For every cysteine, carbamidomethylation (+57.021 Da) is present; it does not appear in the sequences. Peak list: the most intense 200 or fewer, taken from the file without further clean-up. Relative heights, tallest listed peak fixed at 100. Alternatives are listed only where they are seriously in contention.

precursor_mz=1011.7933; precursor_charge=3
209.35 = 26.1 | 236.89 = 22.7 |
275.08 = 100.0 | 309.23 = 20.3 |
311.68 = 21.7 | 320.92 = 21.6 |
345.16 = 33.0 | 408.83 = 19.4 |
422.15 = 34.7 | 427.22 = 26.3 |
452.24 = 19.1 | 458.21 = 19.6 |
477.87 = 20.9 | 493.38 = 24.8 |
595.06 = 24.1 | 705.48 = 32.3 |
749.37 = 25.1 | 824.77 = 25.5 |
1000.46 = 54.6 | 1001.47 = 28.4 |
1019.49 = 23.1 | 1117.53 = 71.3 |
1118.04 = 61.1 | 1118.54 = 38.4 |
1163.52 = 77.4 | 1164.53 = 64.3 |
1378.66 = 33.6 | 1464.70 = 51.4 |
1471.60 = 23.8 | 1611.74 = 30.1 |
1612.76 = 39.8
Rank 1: NCFQSYPVGGPSQFSTIYSLNMEHNR
Reliability: high, 90%
Monoisotopic mass: 3032.3545 Da; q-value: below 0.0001; Protein: Leucine-rich repeat protein SHOC-2 (shoc2, A0A8C4DJB7); Protein's organism: Dicentrarchus labrax; Order not shown by the fragments: N1-C2, Q4-Y6, P7-V8, G9-Q13, S15-I17, S19-R26
Interpreted peaks: 275.08 is b2+, 1163.52 is y9+, 1117.53 is y20++, 1164.53 is y9+ isotope, 1118.04 is y20++ isotope, 1000.46 is y8+, 1464.70 is y12+, 1118.54 is y20++ 2nd isotope, 422.15 is b3+, 1611.74 is y13+, 1001.47 is y8+ isotope, 1019.49 is y18++

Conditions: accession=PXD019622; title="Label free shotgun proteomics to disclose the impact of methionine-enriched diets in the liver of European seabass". The sample was taken from Dicentrarchus labrax. The sample: material: liver; time: 85 days of feeding. The protein sample was treated with trypsin for digestion. MS/MS acquired on Q Exactive.